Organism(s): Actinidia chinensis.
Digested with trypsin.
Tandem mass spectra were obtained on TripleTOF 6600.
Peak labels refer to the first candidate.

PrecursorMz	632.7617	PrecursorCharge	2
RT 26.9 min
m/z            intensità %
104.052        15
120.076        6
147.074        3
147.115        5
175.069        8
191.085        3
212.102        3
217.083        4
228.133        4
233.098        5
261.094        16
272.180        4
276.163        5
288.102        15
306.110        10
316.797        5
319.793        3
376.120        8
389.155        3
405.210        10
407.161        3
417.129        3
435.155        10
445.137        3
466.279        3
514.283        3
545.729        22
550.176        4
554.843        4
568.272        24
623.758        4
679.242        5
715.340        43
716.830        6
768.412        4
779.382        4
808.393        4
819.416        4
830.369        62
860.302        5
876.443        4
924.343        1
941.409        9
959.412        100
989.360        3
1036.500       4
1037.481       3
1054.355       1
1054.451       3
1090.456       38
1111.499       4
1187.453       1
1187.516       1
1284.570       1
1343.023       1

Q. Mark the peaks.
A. 276.163 = y2; 405.210 = y3; 568.272 = y4; 715.340 = y5; 830.369 = y6; 959.412 = y7; 1090.456 = y8; 545.729 = y8 2+; 175.069 = b2; 306.110 = b3; 435.155 = b4; 550.176 = b5; 860.302 = b7; 989.360 = b8; 941.409 = y7-H2O; 288.102 = b3-H2O; 679.242 = b6-H2O; 147.074 = a2; 407.161 = a4; 623.758 = p-H2O 2+; 376.120 = internal MED; 104.052 = imm. M

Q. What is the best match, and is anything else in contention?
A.
1. SSMEDFYETR (very high, 99%)

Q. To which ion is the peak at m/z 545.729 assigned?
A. The peak at m/z 545.729 belongs to y8 2+, i.e. the last 8 residues (MEDFYETR), charge 2+.

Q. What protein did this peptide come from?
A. protein-serine/threonine phosphatase (CEY00_Acc05019, A0A2R6RP36), residues 84 to 93 (other genes whose proteins hold it: 3).